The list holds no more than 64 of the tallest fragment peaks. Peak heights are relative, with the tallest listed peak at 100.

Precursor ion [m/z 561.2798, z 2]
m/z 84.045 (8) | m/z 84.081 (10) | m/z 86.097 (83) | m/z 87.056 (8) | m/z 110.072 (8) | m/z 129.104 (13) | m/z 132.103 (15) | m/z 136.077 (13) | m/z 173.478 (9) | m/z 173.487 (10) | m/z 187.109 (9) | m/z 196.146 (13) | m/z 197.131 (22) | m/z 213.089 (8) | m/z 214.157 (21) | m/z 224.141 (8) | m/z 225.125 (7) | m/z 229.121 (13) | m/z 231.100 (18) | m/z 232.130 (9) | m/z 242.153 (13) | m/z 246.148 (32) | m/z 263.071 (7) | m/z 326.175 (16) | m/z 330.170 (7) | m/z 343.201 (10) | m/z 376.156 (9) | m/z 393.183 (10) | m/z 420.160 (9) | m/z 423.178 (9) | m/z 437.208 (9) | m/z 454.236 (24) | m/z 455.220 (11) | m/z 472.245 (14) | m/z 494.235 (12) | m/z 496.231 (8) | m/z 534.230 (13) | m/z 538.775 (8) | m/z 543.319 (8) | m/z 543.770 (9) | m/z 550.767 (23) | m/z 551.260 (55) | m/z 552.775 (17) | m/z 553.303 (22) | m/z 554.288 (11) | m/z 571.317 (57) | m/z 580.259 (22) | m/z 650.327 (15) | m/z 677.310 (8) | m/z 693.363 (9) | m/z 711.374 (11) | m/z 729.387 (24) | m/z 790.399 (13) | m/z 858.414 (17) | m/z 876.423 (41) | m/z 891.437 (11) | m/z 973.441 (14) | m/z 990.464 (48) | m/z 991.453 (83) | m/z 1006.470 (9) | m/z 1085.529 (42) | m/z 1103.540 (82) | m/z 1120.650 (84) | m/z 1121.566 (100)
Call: QITEVGTM[Oxidation]NL
Confidence: 70%
Could also be: QLTEVGTM[Oxidation]NI (confidence 25%)
Peak identities (first sequence):
mz,ion
84.045,E-18 immonium
86.097,L/I immonium
87.056,N immonium
132.103,y1
213.089,int(TE-18)
214.157,a2
224.141,b2-18
225.125,b2-17
229.121,y2-17
231.100,int(TE)
242.153,b2
246.148,y2
326.175,b3-17
330.170,int(TEV)
343.201,b3
376.156,y3-17
393.183,y3
420.160,int(GTM[Oxidation]N)
454.236,b4-18
455.220,b4-17
472.245,b4
494.235,y4
534.230,y5-17
543.319,a5
551.260,y5
552.775,parent-17^2
553.303,b5-18
554.288,b5-17
571.317,b5
650.327,y6
711.374,b7-18
729.387,b7
858.414,b8-18
876.423,b8
973.441,b9-17
990.464,b9
1121.566,parent

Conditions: Biological source: Homo sapiens. Enzyme field: none; sample not digested. The mass spectrometer was Orbitrap Fusion.